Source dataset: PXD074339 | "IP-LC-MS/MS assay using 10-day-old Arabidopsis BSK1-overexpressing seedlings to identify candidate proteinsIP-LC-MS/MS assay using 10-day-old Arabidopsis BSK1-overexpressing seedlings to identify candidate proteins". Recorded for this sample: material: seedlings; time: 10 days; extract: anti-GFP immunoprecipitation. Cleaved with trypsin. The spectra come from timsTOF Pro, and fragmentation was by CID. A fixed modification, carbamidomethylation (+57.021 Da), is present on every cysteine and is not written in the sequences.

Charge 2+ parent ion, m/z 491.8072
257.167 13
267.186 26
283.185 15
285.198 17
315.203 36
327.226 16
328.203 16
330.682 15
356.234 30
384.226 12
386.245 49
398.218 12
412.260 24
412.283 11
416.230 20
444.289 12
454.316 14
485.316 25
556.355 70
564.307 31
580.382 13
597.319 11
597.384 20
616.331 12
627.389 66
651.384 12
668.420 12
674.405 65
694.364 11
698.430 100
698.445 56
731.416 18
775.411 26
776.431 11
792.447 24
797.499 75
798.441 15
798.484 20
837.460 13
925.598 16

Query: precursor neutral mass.
Using (m/z − 1.00728) × 2, the mass is 981.600 Da.

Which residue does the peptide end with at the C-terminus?
Lysine, symbol K.

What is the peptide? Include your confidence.
- GKVAAAVAPAK 99%

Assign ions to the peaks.
315.20 -> y_3, 386.25 -> y_4, 485.32 -> y_5, 556.36 -> y_6, 627.39 -> y_7, 698.43 -> y_8, 797.50 -> y_9, 925.60 -> y_10, 285.20 -> b_3, 356.23 -> b_4, 597.38 -> b_7, 668.42 -> b_8, 267.19 -> b_3-H2O, 651.38 -> b_8-NH3

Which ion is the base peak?
The peak at m/z 698.430 is the ion y_8, which here means the last 8 residues (AAAVAPAK), charge 1+.

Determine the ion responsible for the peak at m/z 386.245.
The peak at m/z 386.245 is y_4: the last 4 residues (APAK), charge 1+.

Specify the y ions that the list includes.
y3, y4, y5, y6, y7, y8, y9 and y10.